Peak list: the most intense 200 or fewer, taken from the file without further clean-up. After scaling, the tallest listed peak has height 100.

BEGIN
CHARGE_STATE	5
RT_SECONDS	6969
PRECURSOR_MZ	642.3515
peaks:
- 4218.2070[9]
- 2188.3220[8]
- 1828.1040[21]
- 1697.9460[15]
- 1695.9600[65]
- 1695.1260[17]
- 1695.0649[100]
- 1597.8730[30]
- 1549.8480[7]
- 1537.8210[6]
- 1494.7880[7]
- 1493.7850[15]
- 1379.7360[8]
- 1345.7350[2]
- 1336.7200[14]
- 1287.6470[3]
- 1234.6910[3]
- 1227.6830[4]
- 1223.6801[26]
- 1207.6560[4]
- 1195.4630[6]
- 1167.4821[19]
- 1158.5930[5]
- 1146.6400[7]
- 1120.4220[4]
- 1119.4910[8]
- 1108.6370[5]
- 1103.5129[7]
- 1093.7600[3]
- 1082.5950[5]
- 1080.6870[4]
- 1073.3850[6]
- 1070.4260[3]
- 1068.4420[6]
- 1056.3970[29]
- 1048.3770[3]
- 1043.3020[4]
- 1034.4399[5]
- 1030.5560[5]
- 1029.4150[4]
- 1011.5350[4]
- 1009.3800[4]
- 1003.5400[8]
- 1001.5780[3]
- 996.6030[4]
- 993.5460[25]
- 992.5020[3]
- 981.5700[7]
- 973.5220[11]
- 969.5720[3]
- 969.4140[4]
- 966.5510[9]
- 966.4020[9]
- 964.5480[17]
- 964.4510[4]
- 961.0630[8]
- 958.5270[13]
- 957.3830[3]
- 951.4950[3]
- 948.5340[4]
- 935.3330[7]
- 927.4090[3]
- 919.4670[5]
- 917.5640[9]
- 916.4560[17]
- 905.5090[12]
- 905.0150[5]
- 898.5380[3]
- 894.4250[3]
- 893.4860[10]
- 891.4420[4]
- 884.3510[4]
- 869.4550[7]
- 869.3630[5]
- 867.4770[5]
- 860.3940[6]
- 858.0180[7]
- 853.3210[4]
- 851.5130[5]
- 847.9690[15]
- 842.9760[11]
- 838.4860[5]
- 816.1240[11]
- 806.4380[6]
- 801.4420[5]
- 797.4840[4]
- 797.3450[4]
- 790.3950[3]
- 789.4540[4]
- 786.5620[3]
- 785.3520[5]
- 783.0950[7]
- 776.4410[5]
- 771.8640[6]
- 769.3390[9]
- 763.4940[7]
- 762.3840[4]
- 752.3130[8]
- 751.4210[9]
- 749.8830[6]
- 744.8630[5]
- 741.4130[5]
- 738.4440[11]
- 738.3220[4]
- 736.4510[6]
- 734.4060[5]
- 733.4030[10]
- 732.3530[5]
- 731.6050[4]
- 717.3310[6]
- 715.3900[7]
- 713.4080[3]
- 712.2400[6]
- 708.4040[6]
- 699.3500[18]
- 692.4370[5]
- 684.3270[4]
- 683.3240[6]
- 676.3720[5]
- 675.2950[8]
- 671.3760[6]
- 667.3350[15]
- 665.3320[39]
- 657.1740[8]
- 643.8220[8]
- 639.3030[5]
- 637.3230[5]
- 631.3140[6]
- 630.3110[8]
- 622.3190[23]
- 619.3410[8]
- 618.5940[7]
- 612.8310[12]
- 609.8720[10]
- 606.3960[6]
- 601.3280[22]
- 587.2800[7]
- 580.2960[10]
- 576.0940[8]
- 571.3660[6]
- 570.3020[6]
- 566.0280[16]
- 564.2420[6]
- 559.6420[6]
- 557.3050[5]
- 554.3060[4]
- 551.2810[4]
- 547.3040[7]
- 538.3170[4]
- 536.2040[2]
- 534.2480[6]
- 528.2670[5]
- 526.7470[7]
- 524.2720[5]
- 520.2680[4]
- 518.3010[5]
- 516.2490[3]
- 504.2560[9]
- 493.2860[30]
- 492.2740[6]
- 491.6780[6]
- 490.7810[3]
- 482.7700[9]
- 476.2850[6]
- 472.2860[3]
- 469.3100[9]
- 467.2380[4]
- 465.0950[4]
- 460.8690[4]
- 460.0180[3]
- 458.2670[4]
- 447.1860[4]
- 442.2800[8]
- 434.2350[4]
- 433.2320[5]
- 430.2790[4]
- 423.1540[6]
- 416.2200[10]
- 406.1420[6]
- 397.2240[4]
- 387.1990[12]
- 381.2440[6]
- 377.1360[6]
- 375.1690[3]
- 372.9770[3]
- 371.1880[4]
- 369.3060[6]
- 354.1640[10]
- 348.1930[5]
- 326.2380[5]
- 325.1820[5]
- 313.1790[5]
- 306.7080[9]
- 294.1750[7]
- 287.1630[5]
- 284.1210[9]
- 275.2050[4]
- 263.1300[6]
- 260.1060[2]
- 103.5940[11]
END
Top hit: LKEFM[Oxidation]PPGLQ[Deamidated]ELIPFVKPAPIEQEPSKK (prob. 0.45) / LKEFM[Oxidation]PPGLQELIPFVKPAPIEQEPSKK as its M+1 isotope (prob. 0.20)
Either deamidation, or the instrument picked a heavier isotope.
What each peak is for the first candidate: 275.21 -> y2 | 518.30 -> b4 | 665.33 -> b5 | 676.37 -> y12(2+) | 762.38 -> b6 | 816.12 -> y22(3+) | 847.97 -> y15(2+) | 916.46 -> b8 | 958.53 -> y8 | 961.06 -> y17(2+) | 1011.54 -> b9-H2O | 1146.64 -> y20(2+) | 1158.59 -> b10 | 1223.68 -> y11 | 1287.65 -> b11 | 1336.72 -> y24-H2O(2+) | 1345.74 -> y24(2+) | 1597.87 -> y14

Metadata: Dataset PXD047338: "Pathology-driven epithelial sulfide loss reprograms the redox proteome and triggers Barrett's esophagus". Sample origin: Homo sapiens. Recorded for this sample: material: esophageal biopsy. The digesting enzyme was trypsin. Instrument = timsTOF Pro 2.